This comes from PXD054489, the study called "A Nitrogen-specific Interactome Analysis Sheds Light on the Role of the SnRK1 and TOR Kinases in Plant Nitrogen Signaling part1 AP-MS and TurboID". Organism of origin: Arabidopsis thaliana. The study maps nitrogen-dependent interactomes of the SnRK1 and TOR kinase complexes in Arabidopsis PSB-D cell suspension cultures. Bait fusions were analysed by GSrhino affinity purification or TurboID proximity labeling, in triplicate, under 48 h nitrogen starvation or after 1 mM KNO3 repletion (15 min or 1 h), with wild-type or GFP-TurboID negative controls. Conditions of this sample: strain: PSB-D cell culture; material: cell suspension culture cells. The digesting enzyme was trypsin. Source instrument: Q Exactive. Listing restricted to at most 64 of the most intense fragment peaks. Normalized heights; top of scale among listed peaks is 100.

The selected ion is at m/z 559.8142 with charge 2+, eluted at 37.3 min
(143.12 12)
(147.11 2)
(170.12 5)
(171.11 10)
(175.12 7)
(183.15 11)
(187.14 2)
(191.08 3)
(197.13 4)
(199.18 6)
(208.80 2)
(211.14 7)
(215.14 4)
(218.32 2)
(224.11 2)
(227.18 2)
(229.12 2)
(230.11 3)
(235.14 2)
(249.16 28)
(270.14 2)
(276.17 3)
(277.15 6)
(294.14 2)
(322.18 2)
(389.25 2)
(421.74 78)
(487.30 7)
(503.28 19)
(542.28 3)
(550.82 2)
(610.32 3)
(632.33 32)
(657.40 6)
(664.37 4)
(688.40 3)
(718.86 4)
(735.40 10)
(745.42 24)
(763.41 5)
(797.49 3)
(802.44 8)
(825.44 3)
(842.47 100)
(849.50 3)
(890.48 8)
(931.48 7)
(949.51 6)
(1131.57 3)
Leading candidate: IYPLENITR, 0.99
Chemical formula: C51H83N13O15 | Cleavages seen: 7 of 8 | Measured neutral mass: 1117.614 Da | Residues whose order the peaks leave open: I1-Y2
Explained peaks:
(143.12 12) = unassigned
(147.11 2) = unassigned
(170.12 5) = unassigned
(171.11 10) = unassigned
(175.12 7) = y1
(183.15 11) = internal PL-CO
(187.14 2) = internal IT-CO
(191.08 3) = unassigned
(197.13 4) = internal IT-H2O
(199.18 6) = unassigned
(208.80 2) = unassigned
(211.14 7) = internal PL
(215.14 4) = internal IT
(218.32 2) = unassigned
(224.11 2) = unassigned
(227.18 2) = unassigned
(229.12 2) = unassigned
(230.11 3) = unassigned
(235.14 2) = unassigned
(249.16 28) = a2
(270.14 2) = unassigned
(276.17 3) = y2
(277.15 6) = b2
(294.14 2) = unassigned
(322.18 2) = unassigned
(389.25 2) = y3
(421.74 78) = y7++
(487.30 7) = unassigned
(503.28 19) = y4
(542.28 3) = unassigned
(550.82 2) = unassigned
(610.32 3) = unassigned
(632.33 32) = y5
(657.40 6) = unassigned
(664.37 4) = unassigned
(688.40 3) = unassigned
(718.86 4) = unassigned
(735.40 10) = unassigned
(745.42 24) = y6
(763.41 5) = unassigned
(797.49 3) = unassigned
(802.44 8) = unassigned
(825.44 3) = b7-H2O
(842.47 100) = y7
(849.50 3) = unassigned
(890.48 8) = unassigned
(931.48 7) = unassigned
(949.51 6) = unassigned
(1131.57 3) = unassigned